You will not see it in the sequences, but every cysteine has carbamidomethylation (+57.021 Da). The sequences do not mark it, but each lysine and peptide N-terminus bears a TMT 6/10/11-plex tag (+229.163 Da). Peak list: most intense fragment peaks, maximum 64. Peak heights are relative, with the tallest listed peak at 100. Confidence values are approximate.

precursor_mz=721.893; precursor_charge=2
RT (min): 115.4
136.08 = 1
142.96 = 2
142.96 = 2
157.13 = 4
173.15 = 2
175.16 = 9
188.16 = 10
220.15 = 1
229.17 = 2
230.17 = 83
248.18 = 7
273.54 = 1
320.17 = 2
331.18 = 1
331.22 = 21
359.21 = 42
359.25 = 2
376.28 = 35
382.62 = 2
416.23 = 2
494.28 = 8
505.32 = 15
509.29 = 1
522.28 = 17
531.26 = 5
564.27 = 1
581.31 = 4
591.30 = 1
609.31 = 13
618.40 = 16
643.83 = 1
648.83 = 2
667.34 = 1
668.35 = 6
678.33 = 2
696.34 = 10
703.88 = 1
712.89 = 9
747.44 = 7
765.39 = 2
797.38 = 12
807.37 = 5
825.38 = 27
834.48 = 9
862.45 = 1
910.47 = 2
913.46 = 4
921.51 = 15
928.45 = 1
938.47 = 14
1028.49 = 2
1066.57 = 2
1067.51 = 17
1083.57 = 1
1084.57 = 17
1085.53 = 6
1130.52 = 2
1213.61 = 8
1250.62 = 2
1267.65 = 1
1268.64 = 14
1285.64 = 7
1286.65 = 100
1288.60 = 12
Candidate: EYSSELEK (secure, 99%)
Modified residues: only the fixed ones
Explained intensity: 65%
Cleavages seen: 7 of 7
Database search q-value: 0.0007
Taxon: Homo sapiens
Observed mass: 1441.771 Da
Cleavage: one end was not made by the enzyme
Ions assigned: immonium Y = 136.08; intact tag = 230.17; a1 = 331.22; b1 = 359.21; y1-NH3 = 359.25; y1 = 376.28; a2 = 494.28; y2 = 505.32; b2 = 522.28; a3 = 581.31; b3-H2O = 591.30; b3 = 609.31; y3 = 618.40; a4 = 668.35; b4-H2O = 678.33; b4 = 696.34; p-H2O++ = 712.89; y4 = 747.44; a5 = 797.38; b5-H2O = 807.37; b5 = 825.38; y5 = 834.48; a6 = 910.47; y6 = 921.51; b6 = 938.47; y7-H2O = 1066.57; b7 = 1067.51; y7 = 1084.57

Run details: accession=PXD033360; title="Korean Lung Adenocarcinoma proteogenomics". The sample under study is from Homo sapiens. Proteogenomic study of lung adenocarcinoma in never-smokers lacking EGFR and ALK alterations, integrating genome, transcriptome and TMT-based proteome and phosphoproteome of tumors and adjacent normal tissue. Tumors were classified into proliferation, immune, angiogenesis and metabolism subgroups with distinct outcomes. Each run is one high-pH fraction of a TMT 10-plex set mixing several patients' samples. The sample: material: lung tissue; clinical group: never-smoker lung adenocarcinoma without EGFR or ALK alteration; extract: tryptic peptides, high-pH reversed-phase fraction, global proteome; fraction: 19. Proteins were subjected to digestion with trypsin. Mass spectrometer Q Exactive, fragmentation HCD.